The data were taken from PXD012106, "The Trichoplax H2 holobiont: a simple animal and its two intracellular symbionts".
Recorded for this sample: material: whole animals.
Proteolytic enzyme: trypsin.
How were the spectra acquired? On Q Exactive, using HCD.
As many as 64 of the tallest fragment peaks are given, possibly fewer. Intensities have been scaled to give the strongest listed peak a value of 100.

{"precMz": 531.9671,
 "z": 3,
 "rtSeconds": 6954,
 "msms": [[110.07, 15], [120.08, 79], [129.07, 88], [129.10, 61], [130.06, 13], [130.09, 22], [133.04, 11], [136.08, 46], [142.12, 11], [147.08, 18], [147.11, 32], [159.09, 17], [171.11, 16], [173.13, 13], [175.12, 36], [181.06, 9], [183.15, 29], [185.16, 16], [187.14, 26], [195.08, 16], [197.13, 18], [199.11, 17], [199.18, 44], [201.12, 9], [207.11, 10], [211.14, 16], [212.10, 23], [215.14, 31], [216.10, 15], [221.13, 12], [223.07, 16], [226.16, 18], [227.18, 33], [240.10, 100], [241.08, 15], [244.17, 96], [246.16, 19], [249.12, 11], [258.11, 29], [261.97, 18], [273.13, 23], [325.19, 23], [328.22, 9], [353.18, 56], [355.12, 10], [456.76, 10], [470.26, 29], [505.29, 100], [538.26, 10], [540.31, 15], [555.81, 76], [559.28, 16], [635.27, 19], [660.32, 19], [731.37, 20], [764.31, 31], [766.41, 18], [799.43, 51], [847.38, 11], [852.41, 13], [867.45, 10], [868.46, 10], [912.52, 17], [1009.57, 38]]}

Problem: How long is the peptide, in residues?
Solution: 14 amino acid residues.

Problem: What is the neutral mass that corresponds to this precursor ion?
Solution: Subtract 1.00728 from the m/z and multiply the result by 3: 1592.879 Da.

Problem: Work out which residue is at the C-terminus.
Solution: It is lysine (K).

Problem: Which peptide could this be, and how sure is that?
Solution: EQLITPLSNKPEPK
Probability: 99%

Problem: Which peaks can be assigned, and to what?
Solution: 129.10 y1-H2O | 130.09 y1-NH3 | 147.11 y1 | 226.16 y2-H2O | 240.10 b2-H2O | 241.08 b2-NH3 | 244.17 y2 | 258.11 b2 | 328.22 int. LIT | 353.18 b3-H2O | 456.76 y8++ | 470.26 y4 | 505.29 y9++ | 540.31 int. PLSNK | 555.81 y10++ | 799.43 y7 | 912.52 y8 | 1009.57 y9

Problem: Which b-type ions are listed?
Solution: b2.

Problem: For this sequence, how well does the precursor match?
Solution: Theoretical m/z = 531.9664, thus error = +1.3 ppm.

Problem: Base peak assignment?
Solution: m/z 505.29 represents y9++, namely the last 9 residues (PLSNKPEPK), charge 2+.